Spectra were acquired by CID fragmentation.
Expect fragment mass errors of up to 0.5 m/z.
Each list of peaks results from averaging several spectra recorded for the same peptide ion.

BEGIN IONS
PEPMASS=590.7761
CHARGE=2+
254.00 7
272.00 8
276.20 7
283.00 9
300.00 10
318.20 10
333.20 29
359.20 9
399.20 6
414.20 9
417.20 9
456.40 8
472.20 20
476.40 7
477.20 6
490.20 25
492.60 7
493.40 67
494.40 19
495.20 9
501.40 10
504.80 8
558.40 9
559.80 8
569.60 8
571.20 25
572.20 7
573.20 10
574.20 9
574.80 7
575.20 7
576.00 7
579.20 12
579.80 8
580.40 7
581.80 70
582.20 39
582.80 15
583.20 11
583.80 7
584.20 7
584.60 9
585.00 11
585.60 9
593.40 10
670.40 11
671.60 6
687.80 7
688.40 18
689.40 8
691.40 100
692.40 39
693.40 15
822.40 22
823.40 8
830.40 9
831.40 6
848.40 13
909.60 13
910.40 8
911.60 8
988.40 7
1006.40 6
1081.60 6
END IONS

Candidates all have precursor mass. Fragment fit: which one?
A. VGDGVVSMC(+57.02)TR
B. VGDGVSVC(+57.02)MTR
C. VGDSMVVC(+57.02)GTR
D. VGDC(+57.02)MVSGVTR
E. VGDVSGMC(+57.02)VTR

C - VGDSMVVC(+57.02)GTR. Matched b and y ions by option: 5 for A, 6 for B, 13 for C, 5 for D and 6 for E.

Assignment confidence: 0.99
Peaks accounted for: 691.40 = y6, 581.80 = parent-H2O++, 493.40 = y4, 692.40 = y6 13C, 333.20 = y3, 490.20 = b5, 571.20 = b6-H2O, 822.40 = y7, 472.20 = b5-H2O, 494.40 = y4 13C, 688.40 = b7, 848.40 = b8, 909.60 = y8, 670.40 = b7-H2O, 359.20 = b4, 830.40 = b8-H2O, 689.40 = b7 13C, 823.40 = y7 13C, 910.40 = y8 13C, 254.00 = b3-H2O, 988.40 = b10-H2O, 572.20 = b6-H2O 13C, 276.20 = y2, 1081.60 = y10, 671.60 = b7-H2O 13C